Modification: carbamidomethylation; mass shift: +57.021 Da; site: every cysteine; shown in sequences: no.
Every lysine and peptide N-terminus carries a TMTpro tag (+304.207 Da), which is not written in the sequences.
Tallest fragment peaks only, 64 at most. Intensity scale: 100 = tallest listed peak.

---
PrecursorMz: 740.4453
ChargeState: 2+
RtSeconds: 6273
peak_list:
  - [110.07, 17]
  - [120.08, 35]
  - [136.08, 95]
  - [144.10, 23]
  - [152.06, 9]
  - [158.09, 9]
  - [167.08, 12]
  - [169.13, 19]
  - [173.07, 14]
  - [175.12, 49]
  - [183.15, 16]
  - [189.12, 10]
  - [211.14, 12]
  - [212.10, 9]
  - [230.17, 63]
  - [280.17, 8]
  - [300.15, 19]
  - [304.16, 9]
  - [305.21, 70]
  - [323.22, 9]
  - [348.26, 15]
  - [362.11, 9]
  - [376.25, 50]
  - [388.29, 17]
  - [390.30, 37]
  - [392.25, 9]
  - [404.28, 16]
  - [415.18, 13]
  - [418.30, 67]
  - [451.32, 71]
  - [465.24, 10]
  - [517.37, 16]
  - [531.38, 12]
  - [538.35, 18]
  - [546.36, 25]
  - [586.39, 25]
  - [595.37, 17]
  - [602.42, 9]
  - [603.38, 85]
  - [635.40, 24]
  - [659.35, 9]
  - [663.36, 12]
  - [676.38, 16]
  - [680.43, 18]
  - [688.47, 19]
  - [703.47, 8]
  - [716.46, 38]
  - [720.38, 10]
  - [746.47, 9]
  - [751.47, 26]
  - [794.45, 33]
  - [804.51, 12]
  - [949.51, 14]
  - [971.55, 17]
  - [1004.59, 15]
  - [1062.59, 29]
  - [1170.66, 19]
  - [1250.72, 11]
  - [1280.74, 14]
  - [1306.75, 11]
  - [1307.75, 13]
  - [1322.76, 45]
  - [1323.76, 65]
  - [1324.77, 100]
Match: ILATTPSAVFR
Posterior probability: 0.99
Calculated mass: 1478.8782 Da | Precursor mass error: -1.4 ppm | Explained intensity: 23% | Backbone bonds with an ion: 6 of 10 | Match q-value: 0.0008 | Organism: Homo sapiens | Observed mass: 1478.876 Da | Order not shown by the fragments: P6-F10
Assignments: 175.12 [y1]; 676.38 [y6]; 949.51 [y9]; 1062.59 [y10]; 418.30 [b1]; 531.38 [b2]; 602.42 [b3]; 703.47 [b4]; 804.51 [b5]; 158.09 [y1-NH3]; 659.35 [y6-NH3]; 390.30 [a1]; 120.08 [imm(F)]; 305.21 [cleaved tag]

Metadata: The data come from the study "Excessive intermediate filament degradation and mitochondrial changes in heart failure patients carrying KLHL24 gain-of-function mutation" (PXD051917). The sample is from Homo sapiens. Protein cleavage by trypsin. MS2 spectra: HCD, acquired on Orbitrap Exploris 480.